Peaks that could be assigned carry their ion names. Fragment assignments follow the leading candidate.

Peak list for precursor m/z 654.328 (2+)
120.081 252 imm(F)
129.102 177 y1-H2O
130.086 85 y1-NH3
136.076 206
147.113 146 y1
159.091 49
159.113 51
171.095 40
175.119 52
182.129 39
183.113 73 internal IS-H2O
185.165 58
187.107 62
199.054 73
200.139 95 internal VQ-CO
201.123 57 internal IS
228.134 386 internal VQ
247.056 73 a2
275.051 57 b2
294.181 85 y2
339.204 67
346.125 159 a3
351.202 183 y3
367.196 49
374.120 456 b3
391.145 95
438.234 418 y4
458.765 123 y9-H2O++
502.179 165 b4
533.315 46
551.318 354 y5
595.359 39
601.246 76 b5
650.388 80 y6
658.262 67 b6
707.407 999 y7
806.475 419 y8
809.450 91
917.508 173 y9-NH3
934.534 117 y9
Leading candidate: C(pyrocam)MVQVGVISGFK
Match probability: 75%
Observed mass: 1306.641 Da

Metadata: Biological source: Homo sapiens. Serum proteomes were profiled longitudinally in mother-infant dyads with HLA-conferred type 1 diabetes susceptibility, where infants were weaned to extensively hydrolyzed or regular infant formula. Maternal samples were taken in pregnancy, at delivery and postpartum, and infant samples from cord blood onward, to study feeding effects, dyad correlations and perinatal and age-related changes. The digesting enzyme was trypsin. Spectra from Q Exactive HF, fragmentation method HCD.